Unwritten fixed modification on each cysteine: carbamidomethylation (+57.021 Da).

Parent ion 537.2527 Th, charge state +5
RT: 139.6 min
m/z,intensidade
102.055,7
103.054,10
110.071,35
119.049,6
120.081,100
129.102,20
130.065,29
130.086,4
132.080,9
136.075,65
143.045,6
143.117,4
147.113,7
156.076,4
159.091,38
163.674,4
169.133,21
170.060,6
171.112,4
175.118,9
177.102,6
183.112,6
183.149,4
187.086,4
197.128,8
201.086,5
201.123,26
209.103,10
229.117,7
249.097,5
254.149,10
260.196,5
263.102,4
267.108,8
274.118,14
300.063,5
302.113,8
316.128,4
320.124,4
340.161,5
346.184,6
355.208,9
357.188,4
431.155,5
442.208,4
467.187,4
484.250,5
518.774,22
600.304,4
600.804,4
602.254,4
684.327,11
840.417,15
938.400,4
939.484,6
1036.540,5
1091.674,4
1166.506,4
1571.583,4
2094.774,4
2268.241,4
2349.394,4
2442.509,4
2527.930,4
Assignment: KNNFDGFDLDWEYPVGVAEEHAK selected as M+2 (confidence 0.99)
Molecular formula: C122H170N30O39
Calculated mass: 2679.2241 Da
Share of listed intensity explained: 79%
Backbone bonds with an ion: 11 of 22
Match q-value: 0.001
Neutral mass: 2681.227 Da (M+2 peak)
Residues the ladder does not order: K1-N3, F4-D8, L9-D10, W11-E12, G16-V17, A18-E19, H21-A22
Fragment annotation:
mz,ion
102.06,imm. E
110.07,imm. H
120.08,imm. F
129.10,y1-H2O
130.09,y1-NH3
136.08,imm. Y
143.12,internal VA-CO
147.11,y1
159.09,imm. W
169.13,internal PV-CO
171.11,internal VA
197.13,internal PV
201.09,internal AE
201.12,y2-NH3
209.10,internal HA
229.12,internal DL
249.10,internal EH-H2O
254.15,internal PVG
263.10,internal FD
267.11,internal EH
274.12,internal DW-CO
302.11,internal DW
316.13,internal WE
320.12,internal FDG
340.16,b3-NH3
346.18,y10³⁺
355.21,y3
357.19,b3
431.16,internal DWE
467.19,internal AEEH
484.25,y4
518.77,y10²⁺
600.30,y11²⁺
600.80,y11²⁺ 13C
602.25,b5-NH3
684.33,y6
840.42,y8
938.40,b8
939.48,y9
1036.54,y10
1166.51,b10

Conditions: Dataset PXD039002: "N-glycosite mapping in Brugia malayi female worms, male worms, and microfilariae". The biological source of the sample is Brugia malayi. Recorded for this sample: material: microfilariae; time: microfilariae; treatment: PNGase F deglycosylation in 18O water; extract: total tryptic peptides (no enrichment). Protein cleavage by trypsin. Instrument: Q Exactive (fragmentation by HCD).